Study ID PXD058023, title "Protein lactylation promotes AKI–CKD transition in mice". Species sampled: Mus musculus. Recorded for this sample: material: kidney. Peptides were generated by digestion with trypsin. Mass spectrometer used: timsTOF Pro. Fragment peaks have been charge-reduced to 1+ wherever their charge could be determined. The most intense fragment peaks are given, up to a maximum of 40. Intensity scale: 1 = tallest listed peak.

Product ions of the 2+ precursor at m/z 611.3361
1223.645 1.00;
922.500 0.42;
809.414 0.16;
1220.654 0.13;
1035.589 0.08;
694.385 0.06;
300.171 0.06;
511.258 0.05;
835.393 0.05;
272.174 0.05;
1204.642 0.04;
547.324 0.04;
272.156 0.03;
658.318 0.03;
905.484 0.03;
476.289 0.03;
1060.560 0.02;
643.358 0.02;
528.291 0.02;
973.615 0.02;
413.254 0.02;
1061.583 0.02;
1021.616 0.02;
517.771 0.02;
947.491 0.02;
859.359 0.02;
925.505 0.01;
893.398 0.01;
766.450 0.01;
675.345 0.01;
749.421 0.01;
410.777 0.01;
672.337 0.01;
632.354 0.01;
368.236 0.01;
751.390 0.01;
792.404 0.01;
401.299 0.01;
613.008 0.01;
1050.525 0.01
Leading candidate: WLLDFASK(hib)R (prob. 90%)
Molecular formula: C58H88N14O15 | Share of listed intensity explained: 38% | Bonds covered: 6 of 8 | Protein: Long-chain-fatty-acid--CoA ligase 1 (Acsl1, P41216) | Species: Mus musculus | Observed mass: 1220.658 Da | Order taken from the database: S7-R9
Ion assignments:
272.174 a2
300.171 b2
413.254 b3
476.289 y3
528.291 b4
547.324 y4
675.345 b5
694.385 y5
792.404 y6-NH3
809.414 y6
905.484 y7-NH3
922.500 y7
1035.589 y8